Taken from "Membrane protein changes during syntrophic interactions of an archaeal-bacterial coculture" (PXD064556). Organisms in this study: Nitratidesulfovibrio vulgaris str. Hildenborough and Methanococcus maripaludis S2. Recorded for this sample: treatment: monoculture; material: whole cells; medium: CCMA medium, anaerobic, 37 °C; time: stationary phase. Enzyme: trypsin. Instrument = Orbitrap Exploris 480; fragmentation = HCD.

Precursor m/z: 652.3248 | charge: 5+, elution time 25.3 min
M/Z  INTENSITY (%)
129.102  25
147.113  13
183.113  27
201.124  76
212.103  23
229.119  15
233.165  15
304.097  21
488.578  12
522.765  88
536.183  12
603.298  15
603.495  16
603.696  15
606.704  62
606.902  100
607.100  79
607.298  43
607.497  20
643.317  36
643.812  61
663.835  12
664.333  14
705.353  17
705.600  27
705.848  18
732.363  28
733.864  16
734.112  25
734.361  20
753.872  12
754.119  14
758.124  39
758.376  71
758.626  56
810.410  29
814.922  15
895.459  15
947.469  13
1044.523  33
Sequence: EVPNFYNAKEEFGIGVHEAPRATNTHMAK, probability 60%
Identified fragments: y1 at 147.113 | y12(2+) at 663.835 | y13(2+) at 732.363 | y13(3+) at 488.578 | y15(2+) at 810.410 | y17(2+) at 895.459 | y27(5+) at 606.704 | b2 at 229.119 | y1-H2O at 129.102 | a2 at 201.124 | y27(5+) 13C at 606.902 | y27(5+) 13C2 at 607.100 | y27(5+) 13C3 at 607.298 | y12(2+) 13C at 664.333